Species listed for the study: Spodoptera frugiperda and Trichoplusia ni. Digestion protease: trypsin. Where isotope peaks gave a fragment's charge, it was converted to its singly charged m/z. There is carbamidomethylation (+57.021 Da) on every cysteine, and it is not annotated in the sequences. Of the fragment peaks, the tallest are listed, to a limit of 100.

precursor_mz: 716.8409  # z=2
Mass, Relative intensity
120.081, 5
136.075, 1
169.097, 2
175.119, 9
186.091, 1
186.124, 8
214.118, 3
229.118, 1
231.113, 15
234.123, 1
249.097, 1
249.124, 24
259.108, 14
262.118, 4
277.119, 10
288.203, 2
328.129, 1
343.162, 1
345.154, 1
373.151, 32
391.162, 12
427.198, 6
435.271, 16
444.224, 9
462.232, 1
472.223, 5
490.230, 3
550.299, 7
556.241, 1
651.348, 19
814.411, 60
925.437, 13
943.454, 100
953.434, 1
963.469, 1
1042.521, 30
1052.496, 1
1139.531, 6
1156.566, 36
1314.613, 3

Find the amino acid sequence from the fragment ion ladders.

Precursor m/z 716.8409 at 2+ works out to 1431.667 Da neutral mass.

y series, read from the C-terminus, starting from water plus a proton (19.018):
y1 175.119: +156.101 = R
y2 288.203: +113.084 = L/I
y3 435.271: +147.068 = F
y4 550.299: +115.028 = D
y5 651.348: +101.049 = T
y6 814.411: +163.063 = Y
y7 943.454: +129.043 = E
y8 1042.521: +99.067 = V
y9 1156.566: +114.045 = N
From: last y ion; to: whole peptide (MH+); difference: 276.11 = possibly E + F (order not shown)

The b ions, taken from the N-terminus, build up from a proton (1.007):
b2 277.119: +276.112 = possibly E + F (order not shown)
b3 391.162: +114.043 = N
b4 490.230: +99.068 = V

Putting the steps together: [gap 276.112]NVEYTDFLR. This is not a full sequence. Any L could be I.

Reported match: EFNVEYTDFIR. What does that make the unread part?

The gap of 276.112 is EF, calculated 276.111.
Peptide mass: 1431.667 Da (calculated).

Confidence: 0.99
Matched peaks: 120.081 imm(F), 136.075 imm(Y), 175.119 y1, 186.124 internal-NV-CO, 214.118 internal-NV, 229.118 internal-VE, 234.123 internal-FN-CO, 249.124 a2, 259.108 b2-H2O, 262.118 internal-FN, 277.119 b2, 288.203 y2, 343.162 internal-NVE, 373.151 b3-H2O, 391.162 b3, 435.271 y3, 462.232 a4, 490.230 b4, 550.299 y4, 651.348 y5, 814.411 y6, 925.437 y7-H2O, 943.454 y7, 1042.521 y8, 1139.531 y9-NH3, 1156.566 y9